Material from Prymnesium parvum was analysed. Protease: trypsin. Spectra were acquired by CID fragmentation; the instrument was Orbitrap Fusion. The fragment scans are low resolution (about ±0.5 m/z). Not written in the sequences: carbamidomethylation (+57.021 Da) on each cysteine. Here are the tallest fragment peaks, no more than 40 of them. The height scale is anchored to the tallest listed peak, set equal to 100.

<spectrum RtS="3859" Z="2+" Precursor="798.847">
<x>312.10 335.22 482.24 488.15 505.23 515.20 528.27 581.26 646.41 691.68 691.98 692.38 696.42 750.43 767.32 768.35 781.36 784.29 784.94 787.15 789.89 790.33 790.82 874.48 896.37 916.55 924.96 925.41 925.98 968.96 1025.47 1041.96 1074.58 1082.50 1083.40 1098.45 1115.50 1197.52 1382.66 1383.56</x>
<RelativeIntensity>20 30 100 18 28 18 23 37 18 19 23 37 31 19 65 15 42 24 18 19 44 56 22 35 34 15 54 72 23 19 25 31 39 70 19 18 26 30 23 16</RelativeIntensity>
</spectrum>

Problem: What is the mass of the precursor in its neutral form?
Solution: 1595.679 Da, calculated as (m/z − 1.00728) × 2.

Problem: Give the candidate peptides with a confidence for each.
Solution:
  TINADGEEGEVFCR | 99%

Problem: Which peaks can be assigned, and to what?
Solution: 312.10 b3-NH3+, 335.22 y2+, 482.24 y3+, 515.20 b5+, 581.26 y4+, 691.98 y12++, 750.43 y6-NH3+, 767.32 y6+, 768.35 y6+ isotope, 790.33 parent-H2O++, 896.37 y7+, 1025.47 y8+, 1082.50 y9+, 1083.40 y9+ isotope, 1098.45 b11-NH3+, 1115.50 b11+, 1197.52 y10+, 1382.66 y12+, 1383.56 y12+ isotope

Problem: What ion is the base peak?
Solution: The ion y3+ accounts for m/z 482.24: the last 3 residues (FCR), charge 1+.

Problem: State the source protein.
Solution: Adenylate kinase (AB1Y20_012494, A0AB34II17), residues 227 to 240.

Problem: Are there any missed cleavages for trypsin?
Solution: None.

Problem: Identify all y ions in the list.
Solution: y2, y3, y4, y6, y7, y8, y9, y10 and y12.